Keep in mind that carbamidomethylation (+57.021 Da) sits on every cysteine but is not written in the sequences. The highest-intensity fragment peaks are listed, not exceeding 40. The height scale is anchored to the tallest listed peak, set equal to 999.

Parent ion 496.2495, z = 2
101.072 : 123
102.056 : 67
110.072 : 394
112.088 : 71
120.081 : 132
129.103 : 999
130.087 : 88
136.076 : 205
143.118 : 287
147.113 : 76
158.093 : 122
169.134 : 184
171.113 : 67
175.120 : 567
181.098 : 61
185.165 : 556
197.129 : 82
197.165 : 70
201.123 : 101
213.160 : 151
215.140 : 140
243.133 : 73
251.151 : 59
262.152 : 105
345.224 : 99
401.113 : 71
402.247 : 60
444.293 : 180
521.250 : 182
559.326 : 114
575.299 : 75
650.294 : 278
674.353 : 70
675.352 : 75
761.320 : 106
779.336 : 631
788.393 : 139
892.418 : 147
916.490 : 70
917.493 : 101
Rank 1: VLEECVSR
Confidence: 0.99
Elemental formula: C40H70N12O15S
Theoretical neutral mass: 990.4804 Da
Matched intensity: 42%
Backbone bonds with an ion: 6 of 7
Protein: Uridine nucleosidase Urh1 (NCU02055, Q7SDE3)
Organism: Neurospora crassa
Order taken from the database: C5-V6
Matched peaks: 779.336 is y6, 175.120 is y1, 185.165 is a2, 650.294 is y5, 521.250 is y4, 213.160 is b2, 892.418 is y7, 158.093 is y1-NH3, 761.320 is y6-H2O, 262.152 is y2, 112.088 is immonium R-NH3, 102.056 is immonium E

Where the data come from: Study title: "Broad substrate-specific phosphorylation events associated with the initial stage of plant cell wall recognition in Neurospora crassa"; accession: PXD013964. The biological material was derived from Neurospora crassa. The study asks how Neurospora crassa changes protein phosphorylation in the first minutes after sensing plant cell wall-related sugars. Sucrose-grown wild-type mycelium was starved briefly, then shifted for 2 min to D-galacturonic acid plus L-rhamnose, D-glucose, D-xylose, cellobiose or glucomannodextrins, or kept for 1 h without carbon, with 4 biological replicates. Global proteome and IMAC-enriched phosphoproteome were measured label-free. Conditions of this sample: strain: FGSC 2489; genotype: wild type; medium: Vogel's salts, pre-grown on 2% sucrose; treatment: D-xylose; dose: 2 mM; time: 2 minute. The digestion used trypsin. Spectra were acquired on Q Exactive.